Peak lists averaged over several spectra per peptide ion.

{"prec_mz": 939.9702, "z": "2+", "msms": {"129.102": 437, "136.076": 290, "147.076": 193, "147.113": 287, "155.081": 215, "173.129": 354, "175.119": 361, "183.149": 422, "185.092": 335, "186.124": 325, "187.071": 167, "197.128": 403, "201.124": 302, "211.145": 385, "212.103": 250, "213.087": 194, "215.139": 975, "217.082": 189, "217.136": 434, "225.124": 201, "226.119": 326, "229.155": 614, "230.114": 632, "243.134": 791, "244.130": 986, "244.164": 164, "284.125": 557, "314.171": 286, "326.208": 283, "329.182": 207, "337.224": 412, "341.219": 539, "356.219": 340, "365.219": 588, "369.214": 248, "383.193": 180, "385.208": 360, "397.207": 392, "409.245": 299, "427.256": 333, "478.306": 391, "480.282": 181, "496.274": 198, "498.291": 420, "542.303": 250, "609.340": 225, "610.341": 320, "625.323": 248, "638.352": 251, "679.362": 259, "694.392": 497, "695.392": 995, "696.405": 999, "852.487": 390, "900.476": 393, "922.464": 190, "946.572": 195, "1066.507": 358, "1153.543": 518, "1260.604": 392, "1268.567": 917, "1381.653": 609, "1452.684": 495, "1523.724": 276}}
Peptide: EILAAIDSGASEEDAFLK [0.99]
Chemical formula: C82H131N19O31
Monoisotopic mass: 1877.9258 Da
Share of listed intensity explained: 31%
Peak assignments:
147.113 → y1
478.306 → y4
1066.507 → y10
1153.543 → y11
1268.567 → y12
1381.653 → y13
1452.684 → y14
1523.724 → y15
243.134 → b2
356.219 → b3
427.256 → b4
498.291 → b5
129.102 → y1-H2O
225.124 → b2-H2O
409.245 → b4-H2O
480.282 → b5-H2O
215.139 → a2

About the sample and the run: Sample: Escherichia coli. Frag. method: HCD.